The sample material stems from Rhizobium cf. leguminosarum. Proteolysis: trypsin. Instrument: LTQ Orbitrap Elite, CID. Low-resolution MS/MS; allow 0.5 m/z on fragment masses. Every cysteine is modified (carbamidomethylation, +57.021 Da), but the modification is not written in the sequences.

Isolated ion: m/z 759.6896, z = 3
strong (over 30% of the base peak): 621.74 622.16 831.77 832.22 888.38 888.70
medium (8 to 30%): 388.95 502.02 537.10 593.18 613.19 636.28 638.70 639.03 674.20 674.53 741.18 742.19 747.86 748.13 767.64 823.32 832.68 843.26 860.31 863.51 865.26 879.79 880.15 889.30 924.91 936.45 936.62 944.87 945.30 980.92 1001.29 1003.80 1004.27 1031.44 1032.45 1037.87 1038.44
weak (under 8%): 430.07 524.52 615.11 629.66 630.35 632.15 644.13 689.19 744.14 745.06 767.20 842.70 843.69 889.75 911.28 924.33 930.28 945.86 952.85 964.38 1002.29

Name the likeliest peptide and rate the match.
DSDALLEWAEVHGNFYGTPR - 99%

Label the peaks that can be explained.
430.07 (y4) | 593.18 (y5) | 911.28 (y8) | 638.70 (y11(2+)) | 674.53 (y12(2+)) | 767.64 (y13(2+)) | 832.22 (y14(2+)) | 888.70 (y15(2+)) | 945.30 (y16(2+)) | 980.92 (y17(2+)) | 1038.44 (y18(2+)) | 388.95 (b4) | 744.14 (b7) | 930.28 (b8) | 1001.29 (b9) | 843.26 (b15(2+)) | 924.91 (b16(2+)) | 952.85 (b17(2+)) | 1003.80 (b18(2+)) | 1031.44 (y9-NH3) | 1002.29 (b9 iso1) | 1032.45 (y9-NH3 iso1)